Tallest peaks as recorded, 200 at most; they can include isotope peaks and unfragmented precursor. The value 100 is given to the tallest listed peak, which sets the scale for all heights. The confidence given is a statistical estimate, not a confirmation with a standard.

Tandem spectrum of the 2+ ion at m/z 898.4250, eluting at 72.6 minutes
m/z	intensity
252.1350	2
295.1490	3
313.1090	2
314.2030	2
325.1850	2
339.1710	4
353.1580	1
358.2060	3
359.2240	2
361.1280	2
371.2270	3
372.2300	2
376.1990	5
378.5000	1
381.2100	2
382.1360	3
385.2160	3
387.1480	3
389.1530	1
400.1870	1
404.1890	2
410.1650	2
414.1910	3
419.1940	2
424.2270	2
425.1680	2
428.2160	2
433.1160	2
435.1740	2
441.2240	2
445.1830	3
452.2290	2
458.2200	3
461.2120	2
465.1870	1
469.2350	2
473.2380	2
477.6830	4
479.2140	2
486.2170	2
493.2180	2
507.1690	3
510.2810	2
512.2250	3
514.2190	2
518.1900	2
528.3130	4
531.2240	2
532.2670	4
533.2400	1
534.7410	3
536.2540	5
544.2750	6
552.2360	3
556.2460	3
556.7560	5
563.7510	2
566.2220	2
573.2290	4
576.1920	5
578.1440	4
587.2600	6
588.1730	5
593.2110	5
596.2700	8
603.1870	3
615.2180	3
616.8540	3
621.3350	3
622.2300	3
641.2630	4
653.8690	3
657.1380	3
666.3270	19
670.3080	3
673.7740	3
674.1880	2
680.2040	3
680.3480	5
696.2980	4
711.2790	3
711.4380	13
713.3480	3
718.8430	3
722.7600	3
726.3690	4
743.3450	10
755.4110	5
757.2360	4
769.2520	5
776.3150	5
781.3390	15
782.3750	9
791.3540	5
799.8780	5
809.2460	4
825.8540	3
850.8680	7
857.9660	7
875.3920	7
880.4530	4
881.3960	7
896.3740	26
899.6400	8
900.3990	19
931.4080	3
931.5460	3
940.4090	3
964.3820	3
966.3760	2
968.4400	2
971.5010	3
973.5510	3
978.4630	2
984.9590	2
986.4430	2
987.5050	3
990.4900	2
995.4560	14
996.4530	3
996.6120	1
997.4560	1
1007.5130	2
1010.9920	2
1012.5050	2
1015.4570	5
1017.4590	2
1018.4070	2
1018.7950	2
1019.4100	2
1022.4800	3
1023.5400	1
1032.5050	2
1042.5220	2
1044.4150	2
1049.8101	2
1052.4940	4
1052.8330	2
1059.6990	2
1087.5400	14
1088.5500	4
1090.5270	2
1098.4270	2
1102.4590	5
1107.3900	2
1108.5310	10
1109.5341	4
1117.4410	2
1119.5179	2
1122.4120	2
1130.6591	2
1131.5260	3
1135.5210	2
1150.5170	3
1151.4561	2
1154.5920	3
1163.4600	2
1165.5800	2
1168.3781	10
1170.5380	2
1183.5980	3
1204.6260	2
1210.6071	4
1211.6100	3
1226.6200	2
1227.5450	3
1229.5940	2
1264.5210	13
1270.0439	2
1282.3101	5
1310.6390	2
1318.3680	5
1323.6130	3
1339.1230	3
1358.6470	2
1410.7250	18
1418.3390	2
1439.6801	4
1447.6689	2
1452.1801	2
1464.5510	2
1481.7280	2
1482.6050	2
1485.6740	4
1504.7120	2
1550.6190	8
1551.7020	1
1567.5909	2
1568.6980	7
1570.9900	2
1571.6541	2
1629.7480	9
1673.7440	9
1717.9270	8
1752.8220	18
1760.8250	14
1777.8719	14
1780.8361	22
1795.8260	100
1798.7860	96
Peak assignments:
- y5, 666.3270
- y6, 781.3390
- y7, 896.3740
- y8, 995.4560
- y9, 1108.5310
- y11, 1310.6390
- y12, 1439.6801
- y13, 1568.6980
- b4, 486.2170
- b5, 587.2600
- y3-CH4SO, 358.2060
- y4-NH3, 552.2360
- y9-H2O, 1090.5270
- y13-CH4SO, 1504.7120
- y13-NH3, 1551.7020
- b3-H2O, 339.1710
- b6-H2O, 670.3080
- b13-NH3, 1485.6740
- a4, 458.2200
- p, 1795.8260
- y8 iso1, 996.4530
- y8 iso2, 997.4560
- y9 iso1, 1109.5341
Best match: VQEETTLVDDPFQM(+15.99)K
Match confidence: 90%
Competing matches: nothing close
Modifications: oxidation on M14; Mass error: +0.5 ppm; Bonds covered: 9 of 14; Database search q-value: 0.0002; Source protein: Splicing factor C9orf78 (C9orf78, Q9NZ63); Protein positions: 58-72; Observed mass: 1794.835 Da; Residues the ladder does not order: V1-Q2, P11-K15

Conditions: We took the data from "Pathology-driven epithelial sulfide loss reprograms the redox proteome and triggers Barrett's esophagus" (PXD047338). The biological source of the sample is Homo sapiens. Conditions of this sample: material: esophageal biopsy. The proteins were cleaved with trypsin. Data acquired on timsTOF Pro 2.